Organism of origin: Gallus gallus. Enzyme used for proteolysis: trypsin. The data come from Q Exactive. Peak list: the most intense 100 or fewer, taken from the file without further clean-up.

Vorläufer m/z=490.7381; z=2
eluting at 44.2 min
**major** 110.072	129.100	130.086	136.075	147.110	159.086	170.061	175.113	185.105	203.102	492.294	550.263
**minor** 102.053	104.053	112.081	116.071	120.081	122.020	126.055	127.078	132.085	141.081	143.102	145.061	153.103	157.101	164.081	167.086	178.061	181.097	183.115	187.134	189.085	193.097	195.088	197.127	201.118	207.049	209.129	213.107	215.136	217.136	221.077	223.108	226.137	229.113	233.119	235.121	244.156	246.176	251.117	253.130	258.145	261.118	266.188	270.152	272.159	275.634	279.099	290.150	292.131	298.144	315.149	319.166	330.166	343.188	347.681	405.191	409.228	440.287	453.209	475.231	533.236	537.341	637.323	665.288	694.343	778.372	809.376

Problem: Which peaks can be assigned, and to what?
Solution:
ion	m/z
y2	290.150
y3	453.209
y4	550.263
y4(2+)	275.634
y5	665.288
y6	778.372
b2	203.102
y4-NH3	533.236
internal TLD	330.166
Imm-Y	136.075

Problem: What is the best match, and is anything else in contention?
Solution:
* TTLDPYDR (98%)

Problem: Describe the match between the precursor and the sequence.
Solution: The mass error is +0.6 ppm, as the calculated m/z is 490.7378.

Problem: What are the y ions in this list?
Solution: y2, y3, y4, y5 and y6.

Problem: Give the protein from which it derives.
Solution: RNA binding motif protein 4B (LOC100859276, A0A8V0X364), residues 279 to 286.

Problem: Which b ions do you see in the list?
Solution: b2.